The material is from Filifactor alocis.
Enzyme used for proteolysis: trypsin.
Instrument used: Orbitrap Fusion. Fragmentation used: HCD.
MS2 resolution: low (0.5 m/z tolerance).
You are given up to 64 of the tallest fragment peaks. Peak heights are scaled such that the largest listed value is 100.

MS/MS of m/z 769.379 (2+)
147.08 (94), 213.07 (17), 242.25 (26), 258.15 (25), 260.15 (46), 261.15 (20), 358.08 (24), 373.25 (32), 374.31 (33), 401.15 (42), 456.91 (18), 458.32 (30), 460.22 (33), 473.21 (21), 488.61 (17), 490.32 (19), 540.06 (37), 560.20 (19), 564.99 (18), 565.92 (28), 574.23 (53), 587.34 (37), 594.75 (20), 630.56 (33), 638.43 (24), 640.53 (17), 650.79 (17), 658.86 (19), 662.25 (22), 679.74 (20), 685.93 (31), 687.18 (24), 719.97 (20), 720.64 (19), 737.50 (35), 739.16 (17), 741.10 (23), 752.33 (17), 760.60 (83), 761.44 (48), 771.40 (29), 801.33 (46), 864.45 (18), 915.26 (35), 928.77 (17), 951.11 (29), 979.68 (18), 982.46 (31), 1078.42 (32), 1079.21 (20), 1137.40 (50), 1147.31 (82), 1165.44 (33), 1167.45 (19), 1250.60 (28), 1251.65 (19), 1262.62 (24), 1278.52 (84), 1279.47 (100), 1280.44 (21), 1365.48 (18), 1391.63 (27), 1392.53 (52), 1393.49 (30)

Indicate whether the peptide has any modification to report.
No, none.

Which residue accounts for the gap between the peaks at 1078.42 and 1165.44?
A difference of 87.02 is observed; it matches serine (S), residue mass 87.03.

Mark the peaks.
147.08 = y1, 242.25 = y2-H2O, 258.15 = a2, 260.15 = y2, 373.25 = y3, 401.15 = b3, 458.32 = b8++ or b4, 460.22 = y4, 587.34 = b5, 737.50 = y6, 760.60 = parent-H2O++, 801.33 = b7, 915.26 = b8, 1078.42 = b9, 1137.40 = y10, 1165.44 = b10, 1278.52 = b11, 1391.63 = b12

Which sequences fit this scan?
#1 REDGEVDNYSLLK (confidence 0.99)

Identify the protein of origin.
DNA-directed RNA polymerase subunit beta (rpoB, E8RK56), residues 723 to 735.